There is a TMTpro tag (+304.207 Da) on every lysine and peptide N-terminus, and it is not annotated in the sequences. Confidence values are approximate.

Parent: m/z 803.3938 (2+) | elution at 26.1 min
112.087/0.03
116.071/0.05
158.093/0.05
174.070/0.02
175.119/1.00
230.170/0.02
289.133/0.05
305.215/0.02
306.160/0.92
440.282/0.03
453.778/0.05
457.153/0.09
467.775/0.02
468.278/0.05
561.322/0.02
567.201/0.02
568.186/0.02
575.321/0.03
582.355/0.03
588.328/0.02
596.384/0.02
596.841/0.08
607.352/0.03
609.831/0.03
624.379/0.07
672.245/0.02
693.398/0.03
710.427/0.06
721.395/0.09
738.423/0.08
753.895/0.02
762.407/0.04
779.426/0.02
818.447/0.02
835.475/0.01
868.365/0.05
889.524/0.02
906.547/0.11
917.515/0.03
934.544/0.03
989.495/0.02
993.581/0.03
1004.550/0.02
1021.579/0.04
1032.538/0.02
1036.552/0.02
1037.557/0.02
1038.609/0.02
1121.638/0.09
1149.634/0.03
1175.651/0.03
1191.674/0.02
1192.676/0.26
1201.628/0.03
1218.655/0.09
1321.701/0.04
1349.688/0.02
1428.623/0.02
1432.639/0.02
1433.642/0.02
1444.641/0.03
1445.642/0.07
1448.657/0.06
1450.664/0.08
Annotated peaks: Imm-R-NH3 = 112.087 | y1-NH3 = 158.093 | y1 = 175.119 | y2-NH3 = 289.133 | intact tag = 305.215 | y2 = 306.160 | a1 = 440.282 | y3 = 457.153 | b5++ = 467.775 | b1 = 468.278 | y4-H2O = 567.201 | y4-NH3 = 568.186 | b7++ = 575.321 | a2 = 596.384 | b2-NH3 = 607.352 | b2 = 624.379 | y5 = 672.245 | a3 = 710.427 | b3-NH3 = 721.395 | b3 = 738.423 | b4-NH3 = 818.447 | b4 = 835.475 | y7 = 868.365 | a5 = 906.547 | b5-NH3 = 917.515 | b5 = 934.544 | a6 = 993.581 | b6-NH3 = 1004.550 | b6 = 1021.579 | a7 = 1121.638 | b7 = 1149.634
Sequence: YRNPVSQC(triox)MR (0.90)
Elemental formula: C59[13C]7H109N19[15N]2O21S2
Precursor mass error: +0.4 ppm
Measured neutral mass: 1604.773 Da

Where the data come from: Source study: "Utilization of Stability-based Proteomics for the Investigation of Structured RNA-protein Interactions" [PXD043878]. The sample was taken from Homo sapiens. Cleaved with trypsin. Instrument: Orbitrap Exploris 480, HCD.